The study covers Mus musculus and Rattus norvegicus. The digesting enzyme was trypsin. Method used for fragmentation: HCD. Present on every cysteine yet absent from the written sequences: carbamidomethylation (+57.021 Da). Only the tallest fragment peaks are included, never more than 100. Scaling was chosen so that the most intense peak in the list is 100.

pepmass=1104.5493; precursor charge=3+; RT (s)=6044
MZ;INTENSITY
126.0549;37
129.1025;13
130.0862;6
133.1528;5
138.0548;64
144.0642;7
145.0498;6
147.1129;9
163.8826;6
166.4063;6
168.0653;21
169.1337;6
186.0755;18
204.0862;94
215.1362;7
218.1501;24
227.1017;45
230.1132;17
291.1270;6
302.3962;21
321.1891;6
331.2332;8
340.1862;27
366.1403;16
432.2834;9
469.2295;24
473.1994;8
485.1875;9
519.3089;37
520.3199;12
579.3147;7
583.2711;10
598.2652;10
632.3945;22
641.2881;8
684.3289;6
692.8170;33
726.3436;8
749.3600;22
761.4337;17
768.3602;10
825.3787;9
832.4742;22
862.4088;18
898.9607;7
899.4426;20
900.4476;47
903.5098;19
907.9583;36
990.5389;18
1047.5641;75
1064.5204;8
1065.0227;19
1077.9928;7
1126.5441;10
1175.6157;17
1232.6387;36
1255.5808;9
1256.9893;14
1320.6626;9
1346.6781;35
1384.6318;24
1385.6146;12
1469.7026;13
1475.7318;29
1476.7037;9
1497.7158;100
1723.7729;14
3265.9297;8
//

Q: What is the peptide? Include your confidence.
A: TGAAGDSLARPEEELPEIENGQGSAAEISTIAK
Confidence: near certain

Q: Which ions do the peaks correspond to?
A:
  1497.7158 b15
  1047.5641 y11
  900.4476 b10
  227.1017 int(PE)
  519.3089 y5
  907.9583 y18^2+
  1232.6387 y13
  1346.6781 y14
  692.8170 b14^2+
  1475.7318 y15
  340.1862 int(ELP)
  218.1501 y2
  1384.6318 b14
  469.2295 int(EELP)
  832.4742 y8
  749.3600 b15^2+
  632.3945 y6
  899.4426 y18-17^2+
  903.5098 y9
  990.5389 y10
  862.4088 b17^2+
  761.4337 y7
  230.1132 b3
  1175.6157 y12
  129.1025 y1-18
  1469.7026 a15
  520.3199 y5 M+1
  1385.6146 b14 M+1
  583.2711 int(PEIEN)
  1126.5441 b12
  598.2652 int(PEEEL)
  147.1129 y1
  485.1875 int(PEEE)
  1255.5808 b13
  432.2834 y4
  726.3436 b9-18
  473.1994 b6
  331.2332 y3
  579.3147 y12-18^2+
  215.1362 int(TI)
  898.9607 y18-18^2+
  130.0862 y1-17